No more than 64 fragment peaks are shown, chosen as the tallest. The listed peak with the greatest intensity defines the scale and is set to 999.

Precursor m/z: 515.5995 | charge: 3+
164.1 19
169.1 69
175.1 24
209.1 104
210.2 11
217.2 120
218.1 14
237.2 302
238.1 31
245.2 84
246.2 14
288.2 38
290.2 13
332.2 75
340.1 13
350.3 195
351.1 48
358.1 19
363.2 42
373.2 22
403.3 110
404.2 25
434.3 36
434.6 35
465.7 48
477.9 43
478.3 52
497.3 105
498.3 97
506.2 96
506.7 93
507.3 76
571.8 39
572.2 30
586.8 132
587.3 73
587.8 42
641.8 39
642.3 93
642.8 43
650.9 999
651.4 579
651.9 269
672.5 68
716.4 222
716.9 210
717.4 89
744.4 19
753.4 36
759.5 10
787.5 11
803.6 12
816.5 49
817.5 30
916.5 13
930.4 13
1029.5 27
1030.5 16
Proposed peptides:
  IMQNDRGDVIIDR	high
Mods: none; Formula: C63H109N21O22S; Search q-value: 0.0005; Taxon: Saccharomyces cerevisiae; Observed mass: 1543.777 Da
Matched peaks: 175.1 (y1), 217.2 (a2), 245.2 (b2), 373.2 (b3), 403.3 (y3), 404.2 (y3 13C), 465.7 (b8^2), 506.2 (b9-H2O^2), 571.8 (b10^2), 586.8 (y10^2), 641.8 (y11-H2O^2), 650.9 (y11^2), 716.4 (y12^2), 787.5 (y7), 930.4 (b8), 1029.5 (b9), 1030.5 (b9 13C)

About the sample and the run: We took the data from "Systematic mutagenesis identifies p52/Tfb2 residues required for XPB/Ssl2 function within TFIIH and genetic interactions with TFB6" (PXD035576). The material is from Saccharomyces cerevisiae. The sample: material: Rad3-protein A immunoprecipitate (TFIIH) from whole-cell extract; medium: CSM minus leucine; extract: IgG pull-down, TEV elution, trypsin digest. The digest was prepared with trypsin. The measurements were made on Orbitrap Eclipse. Expect fragment mass errors of up to 0.5 m/z.